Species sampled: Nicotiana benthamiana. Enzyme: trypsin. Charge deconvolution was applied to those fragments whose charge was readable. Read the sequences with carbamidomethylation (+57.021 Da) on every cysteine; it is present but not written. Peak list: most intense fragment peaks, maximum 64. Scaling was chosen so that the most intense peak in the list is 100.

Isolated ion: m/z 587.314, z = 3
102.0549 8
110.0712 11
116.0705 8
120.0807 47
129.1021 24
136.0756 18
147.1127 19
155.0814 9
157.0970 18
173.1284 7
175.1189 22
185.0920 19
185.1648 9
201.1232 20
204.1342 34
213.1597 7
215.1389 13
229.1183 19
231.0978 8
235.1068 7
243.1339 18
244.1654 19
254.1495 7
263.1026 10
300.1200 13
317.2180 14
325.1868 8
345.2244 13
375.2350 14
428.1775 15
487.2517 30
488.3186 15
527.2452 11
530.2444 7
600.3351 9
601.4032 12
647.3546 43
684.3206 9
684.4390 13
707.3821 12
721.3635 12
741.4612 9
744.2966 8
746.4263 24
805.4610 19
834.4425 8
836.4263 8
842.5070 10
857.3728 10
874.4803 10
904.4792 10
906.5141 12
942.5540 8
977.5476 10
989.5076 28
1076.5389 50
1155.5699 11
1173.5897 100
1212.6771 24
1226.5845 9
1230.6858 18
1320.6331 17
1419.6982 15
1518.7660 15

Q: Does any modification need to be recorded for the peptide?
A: Yes. Modification(s): oxidation on M12.

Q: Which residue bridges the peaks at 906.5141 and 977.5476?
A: Gap 71.0335: alanine (A), residue mass 71.0371.

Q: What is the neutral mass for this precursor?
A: Multiplying (m/z − 1.00728) by 3 gives a neutral mass of 1758.920 Da.

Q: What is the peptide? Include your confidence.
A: VEETAPGVATGM(+15.99)ILSLR [almost certain]

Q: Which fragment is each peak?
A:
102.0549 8 imm. E
110.0712 11 unassigned
116.0705 8 unassigned
120.0807 47 unassigned
129.1021 24 unassigned
136.0756 18 unassigned
147.1127 19 unassigned
155.0814 9 unassigned
157.0970 18 unassigned
173.1284 7 unassigned
175.1189 22 y(1)
185.0920 19 unassigned
185.1648 9 unassigned
201.1232 20 a(2)
204.1342 34 unassigned
213.1597 7 unassigned
215.1389 13 unassigned
229.1183 19 b(2)
231.0978 8 unassigned
235.1068 7 unassigned
243.1339 18 unassigned
244.1654 19 unassigned
254.1495 7 unassigned
263.1026 10 unassigned
300.1200 13 unassigned
317.2180 14 unassigned
325.1868 8 unassigned
345.2244 13 unassigned
375.2350 14 y(3)
428.1775 15 unassigned
487.2517 30 unassigned
488.3186 15 y(4)
527.2452 11 unassigned
530.2444 7 b(5)
600.3351 9 unassigned
601.4032 12 y(5)
647.3546 43 unassigned
684.3206 9 b(7)
684.4390 13 y(6)-CH4SO
707.3821 12 unassigned
721.3635 12 unassigned
741.4612 9 y(7)-CH4SO
744.2966 8 unassigned
746.4263 24 unassigned
805.4610 19 y(7)
834.4425 8 unassigned
836.4263 8 unassigned
842.5070 10 y(8)-CH4SO
857.3728 10 unassigned
874.4803 10 unassigned
904.4792 10 unassigned
906.5141 12 y(8)
942.5540 8 unassigned
977.5476 10 y(9)
989.5076 28 unassigned
1076.5389 50 unassigned
1155.5699 11 unassigned
1173.5897 100 unassigned
1212.6771 24 y(12)-H2O
1226.5845 9 unassigned
1230.6858 18 y(12)
1320.6331 17 unassigned
1419.6982 15 unassigned
1518.7660 15 unassigned

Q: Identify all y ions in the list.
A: y1, y3, y4, y5, y7, y8, y9 and y12.

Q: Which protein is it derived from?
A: FKBP12-interacting protein of 37 kDa-like (LOC104224278, A0A1U7WHS9, Nicotiana sylvestris), residues 42 to 58 (shared; other genes: 1).

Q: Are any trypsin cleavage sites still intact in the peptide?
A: Missed sites: 0.

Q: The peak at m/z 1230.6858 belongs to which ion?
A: m/z 1230.6858 = y(12); the last 12 residues (PGVATGMILSLR), charge 1+.